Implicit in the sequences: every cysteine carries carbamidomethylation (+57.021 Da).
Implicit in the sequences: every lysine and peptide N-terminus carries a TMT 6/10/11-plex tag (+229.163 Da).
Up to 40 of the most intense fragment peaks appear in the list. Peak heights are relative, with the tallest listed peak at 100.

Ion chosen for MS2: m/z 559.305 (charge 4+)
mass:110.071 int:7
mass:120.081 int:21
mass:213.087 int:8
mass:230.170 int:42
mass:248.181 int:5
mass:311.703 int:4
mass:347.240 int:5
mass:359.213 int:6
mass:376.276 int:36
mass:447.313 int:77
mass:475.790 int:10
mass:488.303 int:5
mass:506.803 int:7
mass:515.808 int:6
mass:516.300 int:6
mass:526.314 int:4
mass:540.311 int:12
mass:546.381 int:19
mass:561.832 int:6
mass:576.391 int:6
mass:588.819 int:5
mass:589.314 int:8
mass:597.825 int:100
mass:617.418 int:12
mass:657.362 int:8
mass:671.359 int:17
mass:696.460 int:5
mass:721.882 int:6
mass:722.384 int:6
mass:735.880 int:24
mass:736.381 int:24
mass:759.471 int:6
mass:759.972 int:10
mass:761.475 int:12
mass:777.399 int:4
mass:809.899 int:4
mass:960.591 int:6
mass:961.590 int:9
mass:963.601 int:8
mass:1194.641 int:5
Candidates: {"RVHVTQEDFEM[+15.9949]AVAK": "very high"}
Modifications: oxidation on M11; Monoisotopic mass: 2233.1931 Da; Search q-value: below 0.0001; Measured neutral mass: 2233.191 Da; Stretches of unproven order: R1-H3, V4-Q6
Peak identities:
mass:110.071 int:7 ion:immonium H
mass:120.081 int:21 ion:immonium F
mass:213.087 int:8 ion:?
mass:230.170 int:42 ion:cleaved tag
mass:248.181 int:5 ion:?
mass:311.703 int:4 ion:b(3)^2+
mass:347.240 int:5 ion:?
mass:359.213 int:6 ion:?
mass:376.276 int:36 ion:y(1)
mass:447.313 int:77 ion:y(2)
mass:475.790 int:10 ion:b(6)^2+
mass:488.303 int:5 ion:?
mass:506.803 int:7 ion:?
mass:515.808 int:6 ion:?
mass:516.300 int:6 ion:?
mass:526.314 int:4 ion:?
mass:540.311 int:12 ion:b(7)^2+
mass:546.381 int:19 ion:y(3)
mass:561.832 int:6 ion:?
mass:576.391 int:6 ion:?
mass:588.819 int:5 ion:b(8)-H2O^2+
mass:589.314 int:8 ion:b(8)-NH3^2+
mass:597.825 int:100 ion:b(8)^2+
mass:617.418 int:12 ion:y(4)
mass:657.362 int:8 ion:?
mass:671.359 int:17 ion:b(9)^2+
mass:696.460 int:5 ion:?
mass:721.882 int:6 ion:?
mass:722.384 int:6 ion:?
mass:735.880 int:24 ion:b(10)^2+
mass:736.381 int:24 ion:b(10)^2+ isotope
mass:759.471 int:6 ion:?
mass:759.972 int:10 ion:?
mass:761.475 int:12 ion:?
mass:777.399 int:4 ion:?
mass:809.899 int:4 ion:?
mass:960.591 int:6 ion:?
mass:961.590 int:9 ion:?
mass:963.601 int:8 ion:?
mass:1194.641 int:5 ion:b(8)

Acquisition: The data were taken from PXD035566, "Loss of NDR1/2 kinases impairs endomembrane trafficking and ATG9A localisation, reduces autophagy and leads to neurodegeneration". The sample originates from Mus musculus. Recorded for this sample: strain: C57BL/6J background; material: hippocampus; time: postnatal day 20; extract: total proteome (phospho-enrichment flow-through), high-pH reversed-phase fraction; tmt mix: 5 control and 5 Ndr1/2 double knockout hippocampi; fraction: high-pH fraction 4. Enzymatic digestion was performed using trypsin. Tandem mass spectra were obtained on Orbitrap Eclipse by means of HCD fragmentation.